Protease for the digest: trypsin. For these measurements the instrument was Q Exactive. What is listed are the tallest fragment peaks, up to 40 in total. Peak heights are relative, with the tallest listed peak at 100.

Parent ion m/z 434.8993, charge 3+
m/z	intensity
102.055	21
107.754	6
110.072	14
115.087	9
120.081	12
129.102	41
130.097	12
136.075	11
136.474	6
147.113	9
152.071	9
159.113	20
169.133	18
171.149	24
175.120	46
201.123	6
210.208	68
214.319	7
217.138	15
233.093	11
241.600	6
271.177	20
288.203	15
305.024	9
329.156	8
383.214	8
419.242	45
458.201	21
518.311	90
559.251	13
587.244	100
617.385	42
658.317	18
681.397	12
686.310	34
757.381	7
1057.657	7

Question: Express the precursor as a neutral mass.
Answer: The neutral mass is 1301.676 Da, from (m/z − 1.00728) × 3.

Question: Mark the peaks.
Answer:
  175.12 y1
  288.20 y2
  419.24 y3
  518.31 y4
  617.39 y5
  329.16 b3
  458.20 b4
  587.24 b5
  686.31 b6
  271.18 y2-NH3
  559.25 a5
  658.32 a6
  102.06 imm E

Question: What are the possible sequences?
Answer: RGDEEVVVMIR
Posterior probability: 99%

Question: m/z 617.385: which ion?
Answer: Assignment for m/z 617.385: y5, i.e. the last 5 residues (VVMIR), charge 1+.

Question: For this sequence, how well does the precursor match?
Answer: The expected m/z is 434.8993, making the error -0.1 ppm.

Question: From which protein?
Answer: Heme-degrading monooxygenase HmoA (hmoA, O31534), residues 46 to 56.